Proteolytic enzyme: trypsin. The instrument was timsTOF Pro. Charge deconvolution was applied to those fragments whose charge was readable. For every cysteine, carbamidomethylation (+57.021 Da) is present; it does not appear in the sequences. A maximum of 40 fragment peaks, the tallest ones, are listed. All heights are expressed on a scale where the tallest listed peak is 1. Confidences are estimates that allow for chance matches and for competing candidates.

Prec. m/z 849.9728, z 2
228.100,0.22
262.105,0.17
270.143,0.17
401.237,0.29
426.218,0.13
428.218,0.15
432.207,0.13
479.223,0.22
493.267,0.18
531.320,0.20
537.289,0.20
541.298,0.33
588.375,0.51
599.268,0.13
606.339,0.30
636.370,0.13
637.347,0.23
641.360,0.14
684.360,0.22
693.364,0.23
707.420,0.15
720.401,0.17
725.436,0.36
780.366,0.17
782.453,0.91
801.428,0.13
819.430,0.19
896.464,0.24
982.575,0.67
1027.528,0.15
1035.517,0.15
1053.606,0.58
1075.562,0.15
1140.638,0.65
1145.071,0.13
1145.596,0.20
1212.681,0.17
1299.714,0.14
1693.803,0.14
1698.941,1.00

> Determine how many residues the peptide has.
The peptide is 18 residues long.

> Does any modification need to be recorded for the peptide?
The answer is no.

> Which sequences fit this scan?
SLLSSASATVGHGLTAVK (confidence 99%)

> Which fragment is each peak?
401.24: b4 | 541.30: b6-H2O | 588.38: y6 | 606.34: y13^2+ | 684.36: y15-H2O^2+ | 693.36: y15^2+ | 707.42: y7-H2O | 725.44: y7 | 782.45: y8 | 982.58: y10 | 1053.61: y11 | 1140.64: y12 | 1698.94: p

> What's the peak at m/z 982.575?
The peak at m/z 982.575 comes from y10, that is, the last 10 residues (TVGHGLTAVK), charge 1+.

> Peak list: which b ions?
b4.

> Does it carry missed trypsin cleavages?
None.

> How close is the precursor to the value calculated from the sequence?
The m/z should be 849.9729 in theory, so the error is -0.1 ppm.